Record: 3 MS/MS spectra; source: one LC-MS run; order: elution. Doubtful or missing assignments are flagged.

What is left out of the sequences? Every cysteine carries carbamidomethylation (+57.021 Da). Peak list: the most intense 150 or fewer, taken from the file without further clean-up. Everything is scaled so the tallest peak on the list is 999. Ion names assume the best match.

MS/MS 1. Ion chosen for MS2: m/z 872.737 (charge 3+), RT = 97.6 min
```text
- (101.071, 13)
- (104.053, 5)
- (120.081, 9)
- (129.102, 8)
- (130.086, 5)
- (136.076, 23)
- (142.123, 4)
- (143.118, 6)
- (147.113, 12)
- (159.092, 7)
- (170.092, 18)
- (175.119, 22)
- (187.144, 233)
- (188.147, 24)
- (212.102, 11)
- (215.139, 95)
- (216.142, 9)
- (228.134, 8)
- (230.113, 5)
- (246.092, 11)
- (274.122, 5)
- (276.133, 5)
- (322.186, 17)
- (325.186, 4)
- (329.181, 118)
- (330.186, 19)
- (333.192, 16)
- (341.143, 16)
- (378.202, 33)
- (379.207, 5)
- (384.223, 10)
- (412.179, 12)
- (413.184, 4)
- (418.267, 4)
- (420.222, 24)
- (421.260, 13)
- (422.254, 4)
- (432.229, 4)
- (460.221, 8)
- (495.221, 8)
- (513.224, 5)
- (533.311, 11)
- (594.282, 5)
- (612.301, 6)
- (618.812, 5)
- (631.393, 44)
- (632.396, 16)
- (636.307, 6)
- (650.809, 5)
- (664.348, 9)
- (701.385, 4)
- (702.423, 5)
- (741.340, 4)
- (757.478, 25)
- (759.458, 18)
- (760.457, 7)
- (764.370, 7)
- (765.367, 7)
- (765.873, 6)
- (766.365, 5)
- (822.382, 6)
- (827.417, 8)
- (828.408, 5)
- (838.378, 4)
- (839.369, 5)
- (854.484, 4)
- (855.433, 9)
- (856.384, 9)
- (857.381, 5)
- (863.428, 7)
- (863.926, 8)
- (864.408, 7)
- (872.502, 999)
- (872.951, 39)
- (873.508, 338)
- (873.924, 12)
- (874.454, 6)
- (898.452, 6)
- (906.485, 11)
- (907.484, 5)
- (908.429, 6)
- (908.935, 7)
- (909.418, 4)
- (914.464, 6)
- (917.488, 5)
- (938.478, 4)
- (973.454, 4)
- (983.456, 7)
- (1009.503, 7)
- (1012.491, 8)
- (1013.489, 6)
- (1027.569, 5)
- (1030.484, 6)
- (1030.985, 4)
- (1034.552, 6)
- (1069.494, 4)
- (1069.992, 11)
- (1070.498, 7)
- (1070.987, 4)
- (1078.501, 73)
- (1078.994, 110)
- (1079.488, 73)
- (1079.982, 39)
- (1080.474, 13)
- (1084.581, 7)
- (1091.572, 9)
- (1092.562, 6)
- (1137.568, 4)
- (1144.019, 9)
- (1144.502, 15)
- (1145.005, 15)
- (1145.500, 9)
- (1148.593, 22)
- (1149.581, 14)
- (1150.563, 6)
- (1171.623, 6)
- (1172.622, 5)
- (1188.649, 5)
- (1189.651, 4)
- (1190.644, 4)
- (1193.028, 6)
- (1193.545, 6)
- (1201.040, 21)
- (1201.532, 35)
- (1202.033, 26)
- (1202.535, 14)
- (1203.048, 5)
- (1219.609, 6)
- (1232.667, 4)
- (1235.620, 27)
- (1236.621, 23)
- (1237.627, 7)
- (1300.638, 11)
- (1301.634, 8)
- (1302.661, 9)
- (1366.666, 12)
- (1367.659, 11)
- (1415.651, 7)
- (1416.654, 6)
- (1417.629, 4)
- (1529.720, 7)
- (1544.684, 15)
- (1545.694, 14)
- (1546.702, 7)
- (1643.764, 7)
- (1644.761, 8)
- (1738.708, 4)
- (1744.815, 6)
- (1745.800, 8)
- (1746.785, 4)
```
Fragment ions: 147.113 [y1 +K]; 333.192 [y2 +W]; 420.222 [y3 +S]; 533.311 [y4 +L]; 664.348 [y5 +M]; 827.417 [y6 +Y]; 898.452 [y7 +A]; 1012.491 [y8 +N]; 1300.638 [y10 +CK]; 650.809 [y10²⁺]; 1415.651 [y11 +D]; 1544.684 [y12 +E]; 1643.764 [y13 +V]; 822.382 [y13²⁺]; 1744.815 [y14 +T]; 908.429 [y15²⁺ +A]; 1078.501 [y18²⁺ +PNE]; 1144.019 [y19²⁺ +M]; 1201.040 [y20²⁺ +N]; 215.139 [b2 +TI]; 329.181 [b3 +N]; 460.221 [b4 +M]; 129.102 [y1-H2O]; 130.086 [y1-NH3]; 864.408 [y14-NH3²⁺]; 1069.494 [y18-H2O²⁺]; 1069.992 [y18-NH3²⁺]; 187.144 [a2]; 432.229 [a4]; 212.102 [int. PN]; 228.134 [int. IN]; 246.092 [int. NM]; 274.122 [int. SW]; 612.301 [int. PNEATV]; 104.053 [Imm-M]; 136.076 [Imm-Y]; 159.092 [Imm-W]; 188.147 [a2 13C]; 216.142 [b2 13C]; 330.186 [b3 13C]; 908.935 [y15²⁺ 13C]; 1013.489 [y8 13C]; 1070.498 [y18-NH3²⁺ 13C]; 1078.994 [y18²⁺ 13C]; 1079.488 [y18²⁺ 13C2]; 1079.982 [y18²⁺ 13C3]; 1201.532 [y20²⁺ 13C]; 1202.033 [y20²⁺ 13C2]; 1202.535 [y20²⁺ 13C3]; 1301.634 [y10 13C]; 1416.654 [y11 13C]; 1545.694 [y12 13C]; 1546.702 [y12 13C2]; 1644.761 [y13 13C]
Leading candidate: TINMPNEATVEDCKNAYMLSWK selected as M+1
Posterior probability: 0.98
Modifications: only the fixed ones | Molecular formula: C112H175N29O37S3

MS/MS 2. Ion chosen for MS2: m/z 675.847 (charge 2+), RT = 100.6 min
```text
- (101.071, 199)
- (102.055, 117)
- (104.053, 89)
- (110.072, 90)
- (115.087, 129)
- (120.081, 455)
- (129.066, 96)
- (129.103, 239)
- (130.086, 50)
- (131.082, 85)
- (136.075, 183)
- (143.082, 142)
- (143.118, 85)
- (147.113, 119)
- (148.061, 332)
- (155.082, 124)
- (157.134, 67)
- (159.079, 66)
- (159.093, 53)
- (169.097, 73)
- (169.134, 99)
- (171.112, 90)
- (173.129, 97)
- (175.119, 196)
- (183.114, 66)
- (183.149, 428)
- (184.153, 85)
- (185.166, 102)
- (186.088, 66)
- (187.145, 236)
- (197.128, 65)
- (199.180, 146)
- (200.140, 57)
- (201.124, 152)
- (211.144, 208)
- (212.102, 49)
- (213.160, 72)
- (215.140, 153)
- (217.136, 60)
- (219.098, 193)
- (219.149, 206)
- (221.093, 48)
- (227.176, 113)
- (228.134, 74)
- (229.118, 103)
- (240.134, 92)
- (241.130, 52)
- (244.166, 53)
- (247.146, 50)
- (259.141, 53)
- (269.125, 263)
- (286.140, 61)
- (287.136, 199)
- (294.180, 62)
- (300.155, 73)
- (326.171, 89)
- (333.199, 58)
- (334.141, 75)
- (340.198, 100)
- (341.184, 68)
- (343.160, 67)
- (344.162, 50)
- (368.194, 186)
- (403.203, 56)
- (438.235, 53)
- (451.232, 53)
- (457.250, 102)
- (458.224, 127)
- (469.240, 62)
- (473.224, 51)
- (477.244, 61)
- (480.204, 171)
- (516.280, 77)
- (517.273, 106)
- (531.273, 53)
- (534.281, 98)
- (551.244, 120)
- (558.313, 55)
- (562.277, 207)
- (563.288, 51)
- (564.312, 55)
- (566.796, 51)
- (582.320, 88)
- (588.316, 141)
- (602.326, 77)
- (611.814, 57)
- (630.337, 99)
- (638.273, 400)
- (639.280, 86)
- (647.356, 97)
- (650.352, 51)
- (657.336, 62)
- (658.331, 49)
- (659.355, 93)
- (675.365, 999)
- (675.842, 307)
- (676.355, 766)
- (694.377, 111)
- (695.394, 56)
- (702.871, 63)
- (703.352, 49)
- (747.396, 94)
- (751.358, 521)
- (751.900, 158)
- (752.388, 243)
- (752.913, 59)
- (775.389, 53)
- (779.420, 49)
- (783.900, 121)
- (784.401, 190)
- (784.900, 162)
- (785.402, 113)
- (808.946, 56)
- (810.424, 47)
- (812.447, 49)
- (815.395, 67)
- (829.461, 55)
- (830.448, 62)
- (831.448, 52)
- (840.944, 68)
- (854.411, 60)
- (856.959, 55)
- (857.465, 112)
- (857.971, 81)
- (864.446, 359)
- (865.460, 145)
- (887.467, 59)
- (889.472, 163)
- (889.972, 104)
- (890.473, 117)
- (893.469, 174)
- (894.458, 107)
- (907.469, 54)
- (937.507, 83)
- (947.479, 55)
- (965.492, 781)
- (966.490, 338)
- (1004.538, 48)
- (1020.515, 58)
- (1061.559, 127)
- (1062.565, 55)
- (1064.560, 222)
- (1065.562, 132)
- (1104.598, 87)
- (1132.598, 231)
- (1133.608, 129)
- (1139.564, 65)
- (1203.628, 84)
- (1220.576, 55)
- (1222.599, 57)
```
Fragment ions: nothing assigned
Leading candidate: unidentified

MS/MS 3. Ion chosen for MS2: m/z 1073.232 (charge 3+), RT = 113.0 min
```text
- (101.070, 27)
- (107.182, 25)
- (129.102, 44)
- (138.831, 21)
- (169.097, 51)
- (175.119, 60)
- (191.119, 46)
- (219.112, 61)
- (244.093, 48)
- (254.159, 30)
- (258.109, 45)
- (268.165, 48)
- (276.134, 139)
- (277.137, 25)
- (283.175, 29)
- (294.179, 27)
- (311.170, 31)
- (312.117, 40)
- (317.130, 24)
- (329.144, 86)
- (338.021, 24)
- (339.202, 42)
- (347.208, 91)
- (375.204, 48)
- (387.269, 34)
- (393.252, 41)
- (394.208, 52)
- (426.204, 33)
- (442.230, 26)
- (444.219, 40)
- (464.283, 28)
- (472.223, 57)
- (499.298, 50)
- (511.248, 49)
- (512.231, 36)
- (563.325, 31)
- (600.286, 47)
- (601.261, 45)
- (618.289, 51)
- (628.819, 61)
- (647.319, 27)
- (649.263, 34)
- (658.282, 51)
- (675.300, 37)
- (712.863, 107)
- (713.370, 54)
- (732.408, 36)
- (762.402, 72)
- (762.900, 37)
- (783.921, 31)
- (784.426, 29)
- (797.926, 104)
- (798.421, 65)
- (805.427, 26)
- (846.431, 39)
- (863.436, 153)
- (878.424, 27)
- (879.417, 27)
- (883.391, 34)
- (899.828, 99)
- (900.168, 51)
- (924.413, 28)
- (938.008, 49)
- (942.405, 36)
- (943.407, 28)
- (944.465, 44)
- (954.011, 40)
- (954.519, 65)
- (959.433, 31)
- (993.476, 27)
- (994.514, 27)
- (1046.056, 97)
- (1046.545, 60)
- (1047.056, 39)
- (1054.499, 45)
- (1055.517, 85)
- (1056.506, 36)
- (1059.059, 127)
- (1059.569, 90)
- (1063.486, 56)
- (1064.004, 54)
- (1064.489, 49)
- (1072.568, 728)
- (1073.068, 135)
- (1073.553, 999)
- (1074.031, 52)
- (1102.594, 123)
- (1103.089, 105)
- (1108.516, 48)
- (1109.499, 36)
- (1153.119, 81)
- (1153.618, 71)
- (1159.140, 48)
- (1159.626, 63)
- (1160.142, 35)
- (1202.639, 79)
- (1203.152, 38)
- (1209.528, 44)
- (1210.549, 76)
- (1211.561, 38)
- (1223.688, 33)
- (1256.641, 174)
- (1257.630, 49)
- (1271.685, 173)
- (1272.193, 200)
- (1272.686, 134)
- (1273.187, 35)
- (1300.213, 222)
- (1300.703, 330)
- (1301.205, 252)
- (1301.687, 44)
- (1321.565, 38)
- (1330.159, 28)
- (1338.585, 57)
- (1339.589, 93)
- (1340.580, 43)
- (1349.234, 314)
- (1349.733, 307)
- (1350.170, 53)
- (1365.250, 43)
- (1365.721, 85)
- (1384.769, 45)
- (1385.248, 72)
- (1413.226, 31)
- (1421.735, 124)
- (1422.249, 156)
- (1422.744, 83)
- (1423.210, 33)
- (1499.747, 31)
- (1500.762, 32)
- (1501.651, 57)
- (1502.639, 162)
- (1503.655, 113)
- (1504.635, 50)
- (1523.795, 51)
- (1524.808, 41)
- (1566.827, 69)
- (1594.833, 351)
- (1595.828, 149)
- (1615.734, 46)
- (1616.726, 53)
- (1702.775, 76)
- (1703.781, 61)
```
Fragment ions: 175.119 [y1 +R]; 387.269 [y3 +VI]; 954.519 [y9]; 938.008 [y19²⁺]; 1046.056 [y21²⁺ +SE]; 1102.594 [y22²⁺ +I]; 1159.140 [y23²⁺ +L]; 1271.685 [y26²⁺ +PGA]; 1300.213 [y27²⁺ +G]; 1421.735 [y29²⁺ +NE]; 219.112 [b2 +AF]; 276.134 [b3 +G]; 375.204 [b4 +V]; 618.289 [b6 +NE]; 675.300 [b7 +G]; 1413.226 [y29-NH3²⁺]; 472.223 [b5-NH3]; 600.286 [b6-H2O]; 601.261 [b6-NH3]; 658.282 [b7-NH3]; 883.391 [b10-NH3]; 191.119 [a2]; 347.208 [a4]; 339.202 [int. IQP]; 101.070 [Imm-Q]; 277.137 [b3 13C]; 1103.089 [y22²⁺ 13C]; 1272.193 [y26²⁺ 13C]; 1272.686 [y26²⁺ 13C2]; 1273.187 [y26²⁺ 13C3]; 1422.249 [y29²⁺ 13C]; 1422.744 [y29²⁺ 13C2]
Leading candidate: AFGVNEGPGALISEVRPGSPAANAGIQPGDVIR selected as M+1
Posterior probability: 0.90
Modifications: none | Molecular formula: C140H226N42O45

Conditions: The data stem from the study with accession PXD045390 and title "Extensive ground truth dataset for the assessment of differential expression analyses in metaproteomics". The peptides result from digestion with trypsin. Spectra were acquired by HCD fragmentation; the instrument was Orbitrap Exploris 480.